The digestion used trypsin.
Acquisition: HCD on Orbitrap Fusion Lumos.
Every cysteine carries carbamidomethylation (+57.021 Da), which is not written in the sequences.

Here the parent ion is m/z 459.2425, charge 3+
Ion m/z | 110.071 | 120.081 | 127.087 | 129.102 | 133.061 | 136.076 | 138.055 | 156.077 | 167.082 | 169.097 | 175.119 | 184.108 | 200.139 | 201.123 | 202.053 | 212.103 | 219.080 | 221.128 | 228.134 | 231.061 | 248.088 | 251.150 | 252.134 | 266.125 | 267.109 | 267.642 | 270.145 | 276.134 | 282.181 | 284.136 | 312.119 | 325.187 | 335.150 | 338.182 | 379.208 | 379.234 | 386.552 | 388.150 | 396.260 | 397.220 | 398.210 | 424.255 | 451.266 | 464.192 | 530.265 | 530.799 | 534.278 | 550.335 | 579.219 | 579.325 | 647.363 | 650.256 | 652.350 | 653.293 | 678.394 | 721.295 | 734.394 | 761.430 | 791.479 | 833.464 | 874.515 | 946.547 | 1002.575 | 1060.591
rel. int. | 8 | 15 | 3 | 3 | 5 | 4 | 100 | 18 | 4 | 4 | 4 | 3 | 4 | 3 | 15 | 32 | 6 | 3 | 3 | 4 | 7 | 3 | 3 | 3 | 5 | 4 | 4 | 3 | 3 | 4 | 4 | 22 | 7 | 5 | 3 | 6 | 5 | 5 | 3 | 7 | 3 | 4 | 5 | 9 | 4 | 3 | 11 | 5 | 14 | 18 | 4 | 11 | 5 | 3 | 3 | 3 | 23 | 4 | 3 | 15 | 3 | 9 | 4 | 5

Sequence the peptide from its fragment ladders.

With m/z 459.2425 and charge 3+, the precursor has a neutral mass of 1374.706 Da.

y series | from C-terminus | start H2O + H+ (19.018):
y1 156.077: +137.059 = H
y2 284.136: +128.059 = Q
y3 397.220: +113.084 = L/I
y4 534.278: +137.058 = H
y5 647.363: +113.085 = L/I
y6 734.394: +87.031 = S
y7 833.464: +99.070 = V
y8 946.547: +113.083 = L/I
y9 1060.591: +114.044 = N
From: last y ion; to: whole peptide (MH+); difference: 315.12 = a gap that could be E + W

What the steps support is [315.12]NLVSLHLQH; they leave the rest open. I and L are not distinguished.

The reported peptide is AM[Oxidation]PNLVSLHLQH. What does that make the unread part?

315.12 Da is AM[Oxidation]P, whose residues add up to 315.125.
Whole peptide: calculated 1374.708 Da, measured 1374.706.

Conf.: very high, 99%
Peak identities: 110.07 = immonium H, 156.08 = y1, 219.08 = b2, 252.13 = b3-CH4SO, 266.13 = y2-H2O, 267.11 = y2-NH3, 267.64 = y4++, 284.14 = y2, 325.19 = int. PNL, 338.18 = int. SLH, 379.21 = y3-H2O, 386.55 = y10+++, 397.22 = y3, 424.26 = int. PNLV, 451.27 = int. SLHL, 530.80 = y9++, 534.28 = y4, 579.33 = y10++, 647.36 = y5, 734.39 = y6, 833.46 = y7, 946.55 = y8, 1060.59 = y9